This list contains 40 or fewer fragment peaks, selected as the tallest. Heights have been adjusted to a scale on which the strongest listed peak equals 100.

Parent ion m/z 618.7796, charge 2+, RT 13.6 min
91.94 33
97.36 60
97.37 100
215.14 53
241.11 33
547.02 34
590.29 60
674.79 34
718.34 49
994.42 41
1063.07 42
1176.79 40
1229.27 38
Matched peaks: 590.29 = y5; 215.14 = a2; 718.34 = y6; 994.42 = y8
Putative peptide: ELEM(+15.99)QSEAQR [good]
Elemental formula: C48H81N15O21S
Theoretical neutral mass: 1235.5452 Da
Intensity explained: 33%
Backbone bonds with an ion: 3 of 9
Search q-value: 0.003
From protein: Nucleoside-binding protein (Pden_0528, A1AZE6)
Order not shown by the fragments: E1-L2, E3-M4, S6-R10

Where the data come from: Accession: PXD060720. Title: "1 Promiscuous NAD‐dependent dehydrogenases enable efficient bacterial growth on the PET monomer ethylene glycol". The sample was taken from Paracoccus denitrificans SD1. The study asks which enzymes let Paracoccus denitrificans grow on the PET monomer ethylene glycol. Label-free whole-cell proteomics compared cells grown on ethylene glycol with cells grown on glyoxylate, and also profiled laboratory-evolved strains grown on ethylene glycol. Sample details: material: cells. The proteins underwent trypsin digestion. MS2 spectra: HCD, acquired on Orbitrap Exploris 480.